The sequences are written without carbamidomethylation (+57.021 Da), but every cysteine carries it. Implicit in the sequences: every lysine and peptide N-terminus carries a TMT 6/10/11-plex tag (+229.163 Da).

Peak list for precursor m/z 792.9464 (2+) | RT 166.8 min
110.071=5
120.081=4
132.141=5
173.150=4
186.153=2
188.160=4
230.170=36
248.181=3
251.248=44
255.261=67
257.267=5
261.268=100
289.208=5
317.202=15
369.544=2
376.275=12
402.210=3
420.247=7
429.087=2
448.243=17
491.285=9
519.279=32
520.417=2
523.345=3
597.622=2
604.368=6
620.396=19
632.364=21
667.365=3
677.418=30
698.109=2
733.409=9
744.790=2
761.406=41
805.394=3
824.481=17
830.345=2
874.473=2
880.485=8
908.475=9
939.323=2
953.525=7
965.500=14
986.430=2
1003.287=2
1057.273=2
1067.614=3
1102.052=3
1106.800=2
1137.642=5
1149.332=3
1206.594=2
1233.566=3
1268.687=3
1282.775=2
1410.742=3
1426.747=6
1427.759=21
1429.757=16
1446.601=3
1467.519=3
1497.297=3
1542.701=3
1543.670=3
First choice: SMALEFGPFK, 0.99
Modifications: only the fixed ones
Elemental formula: C69[13C]8H119N13[15N]2O18S
Matched intensity: 49%
Bond coverage: 9 of 9
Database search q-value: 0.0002
Neutral mass: 1583.878 Da
Order taken from the database: none
Fragment assignments:
F immonium	120.08
cleaved tag	230.17
a1	289.21
b1	317.20
y1	376.28
a2	420.25
b2	448.24
a3	491.29
b3	519.28
y2	523.35
a4	604.37
y3	620.40
b4	632.36
y4	677.42
a5	733.41
b5	761.41
y5	824.48
a6	880.49
b6	908.48
y6	953.53
b7	965.50
y8	1137.64
y9	1268.69

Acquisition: Species of origin: Mytilus galloprovincialis. The sample: run type: fraction series; material: gills; mixed conditions: control, solvent control (acetone) and TDCPP 10 µg/L at 7 and 28 days; extract: high pH reversed-phase peptide fraction; fraction: fraction 7. Digestion enzyme: trypsin. Source instrument: LTQ Orbitrap Elite.